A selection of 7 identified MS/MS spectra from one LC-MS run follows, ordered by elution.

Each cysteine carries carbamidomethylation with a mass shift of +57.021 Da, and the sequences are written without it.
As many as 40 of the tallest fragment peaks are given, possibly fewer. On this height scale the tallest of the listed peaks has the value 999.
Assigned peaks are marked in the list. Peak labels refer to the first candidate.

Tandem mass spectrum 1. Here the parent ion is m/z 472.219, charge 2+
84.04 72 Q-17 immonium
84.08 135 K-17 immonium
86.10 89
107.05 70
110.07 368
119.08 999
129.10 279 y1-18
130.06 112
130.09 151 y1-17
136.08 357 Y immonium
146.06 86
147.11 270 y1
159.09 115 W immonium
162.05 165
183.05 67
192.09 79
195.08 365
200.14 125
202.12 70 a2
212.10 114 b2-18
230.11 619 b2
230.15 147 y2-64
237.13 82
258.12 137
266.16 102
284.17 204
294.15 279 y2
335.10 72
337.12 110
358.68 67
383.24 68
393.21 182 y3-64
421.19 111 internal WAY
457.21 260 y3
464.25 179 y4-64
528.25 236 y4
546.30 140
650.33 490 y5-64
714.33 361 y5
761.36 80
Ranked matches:
#1 TQWAYM[+15.9949]K (confidence 0.99)
Modified residues: oxidation on M6 | Monoisotopic mass: 942.4269 Da | Cleavages seen: 5 of 6 | Order taken from the database: T1-Q2

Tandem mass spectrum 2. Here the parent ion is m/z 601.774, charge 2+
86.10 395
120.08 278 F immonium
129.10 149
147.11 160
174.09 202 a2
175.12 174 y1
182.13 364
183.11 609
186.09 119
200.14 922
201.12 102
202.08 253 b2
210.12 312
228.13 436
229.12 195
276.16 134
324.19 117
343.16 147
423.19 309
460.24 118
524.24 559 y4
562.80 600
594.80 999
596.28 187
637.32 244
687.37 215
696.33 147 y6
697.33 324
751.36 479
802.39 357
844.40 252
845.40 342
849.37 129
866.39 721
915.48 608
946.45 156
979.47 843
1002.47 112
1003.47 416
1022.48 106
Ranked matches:
#1 NSGTFTASFDR (confidence 0.90)
Modified residues: none | Monoisotopic mass: 1201.5364 Da | Cleavages seen: 4 of 10 | Order taken from the database: N1-S2, G3-F5, T6-A7, S8-D10

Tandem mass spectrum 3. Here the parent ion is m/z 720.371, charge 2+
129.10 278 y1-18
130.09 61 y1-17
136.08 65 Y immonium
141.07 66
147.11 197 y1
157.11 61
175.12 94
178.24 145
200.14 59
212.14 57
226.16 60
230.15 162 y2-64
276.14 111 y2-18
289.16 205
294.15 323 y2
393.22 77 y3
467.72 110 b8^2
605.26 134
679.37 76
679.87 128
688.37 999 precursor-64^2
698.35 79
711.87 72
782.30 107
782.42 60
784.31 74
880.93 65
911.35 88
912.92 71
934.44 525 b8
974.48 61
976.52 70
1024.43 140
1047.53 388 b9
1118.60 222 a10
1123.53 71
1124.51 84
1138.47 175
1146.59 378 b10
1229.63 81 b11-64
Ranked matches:
#1 RPGLMYTDLVM[+15.9949]K (confidence 0.90)
Modified residues: oxidation on M11 | Monoisotopic mass: 1438.7312 Da | Cleavages seen: 4 of 11 | Order taken from the database: R1-D8

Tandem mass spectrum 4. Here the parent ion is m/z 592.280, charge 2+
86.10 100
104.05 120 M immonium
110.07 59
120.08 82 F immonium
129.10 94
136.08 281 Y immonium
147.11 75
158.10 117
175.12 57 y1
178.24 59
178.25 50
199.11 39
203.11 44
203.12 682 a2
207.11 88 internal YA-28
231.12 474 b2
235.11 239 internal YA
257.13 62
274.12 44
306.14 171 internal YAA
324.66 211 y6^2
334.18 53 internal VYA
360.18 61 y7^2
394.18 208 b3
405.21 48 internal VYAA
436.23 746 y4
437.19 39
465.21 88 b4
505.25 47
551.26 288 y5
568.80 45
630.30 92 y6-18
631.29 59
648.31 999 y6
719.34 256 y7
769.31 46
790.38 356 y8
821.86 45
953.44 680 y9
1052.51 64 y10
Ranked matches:
#1 MVYAAPDFGGR (confidence 0.99)
Modified residues: none | Monoisotopic mass: 1182.5492 Da | Cleavages seen: 8 of 10 | Order taken from the database: F8-G10

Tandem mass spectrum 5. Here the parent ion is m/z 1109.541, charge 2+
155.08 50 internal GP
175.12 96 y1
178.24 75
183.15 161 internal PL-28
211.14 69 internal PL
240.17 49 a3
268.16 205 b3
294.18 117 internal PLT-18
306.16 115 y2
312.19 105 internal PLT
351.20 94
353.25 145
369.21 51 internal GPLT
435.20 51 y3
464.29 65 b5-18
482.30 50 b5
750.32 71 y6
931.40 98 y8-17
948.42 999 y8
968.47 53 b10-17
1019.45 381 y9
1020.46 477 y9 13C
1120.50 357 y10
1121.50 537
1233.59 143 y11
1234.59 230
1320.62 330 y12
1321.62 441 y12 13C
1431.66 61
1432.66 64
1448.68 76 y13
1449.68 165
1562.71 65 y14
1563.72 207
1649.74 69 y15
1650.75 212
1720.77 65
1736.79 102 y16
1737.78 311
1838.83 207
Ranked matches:
#1 LGPLTSSNQSLTAPTSNNEMR (confidence 0.98)
Modified residues: none | Monoisotopic mass: 2217.0696 Da | Cleavages seen: 14 of 20 | Order taken from the database: L1-P3, L4-T5, P14-T15, S16-N18

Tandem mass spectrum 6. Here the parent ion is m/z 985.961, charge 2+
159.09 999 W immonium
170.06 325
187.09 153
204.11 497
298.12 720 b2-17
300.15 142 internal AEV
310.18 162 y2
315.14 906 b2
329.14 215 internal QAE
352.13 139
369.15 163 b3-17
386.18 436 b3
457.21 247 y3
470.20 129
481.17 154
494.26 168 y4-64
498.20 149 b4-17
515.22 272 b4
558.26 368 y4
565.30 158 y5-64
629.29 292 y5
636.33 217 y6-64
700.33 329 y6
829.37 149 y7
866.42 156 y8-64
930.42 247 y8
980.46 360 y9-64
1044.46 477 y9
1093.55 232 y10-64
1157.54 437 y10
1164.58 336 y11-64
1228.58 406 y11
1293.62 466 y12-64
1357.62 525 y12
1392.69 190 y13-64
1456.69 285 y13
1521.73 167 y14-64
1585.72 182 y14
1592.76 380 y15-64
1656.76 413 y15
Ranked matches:
#1 WQAEVEALNTEAATM[+15.9949]YK (confidence 0.99)
Modified residues: oxidation on M15 | Monoisotopic mass: 1969.9091 Da | Cleavages seen: 14 of 16 | Order taken from the database: W1-Q2, Y16-K17

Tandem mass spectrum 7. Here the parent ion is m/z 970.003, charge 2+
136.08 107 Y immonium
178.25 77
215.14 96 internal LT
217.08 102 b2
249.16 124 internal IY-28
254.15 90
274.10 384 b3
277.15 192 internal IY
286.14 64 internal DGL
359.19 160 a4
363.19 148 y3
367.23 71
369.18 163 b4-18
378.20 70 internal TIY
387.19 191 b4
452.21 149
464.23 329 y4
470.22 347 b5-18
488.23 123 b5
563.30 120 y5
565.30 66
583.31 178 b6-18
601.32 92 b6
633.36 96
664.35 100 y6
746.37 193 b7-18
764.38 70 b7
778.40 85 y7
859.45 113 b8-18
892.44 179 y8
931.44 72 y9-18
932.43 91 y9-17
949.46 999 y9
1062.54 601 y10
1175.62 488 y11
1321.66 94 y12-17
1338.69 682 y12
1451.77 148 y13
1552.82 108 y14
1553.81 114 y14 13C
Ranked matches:
#1 TDGLTIYLIGNNTVTSEK (confidence 0.99)
Modified residues: none | Monoisotopic mass: 1937.9946 Da | Cleavages seen: 14 of 17 | Order taken from the database: T1-D2, S16-K18

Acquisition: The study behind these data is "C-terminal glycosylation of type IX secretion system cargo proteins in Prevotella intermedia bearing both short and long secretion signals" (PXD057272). The sample derives from Prevotella intermedia ATCC 25611 = DSM 20706. Proteins were proteolysed with trypsin. The peptide ions were fragmented by HCD; the mass spectrometer was Orbitrap Fusion Lumos.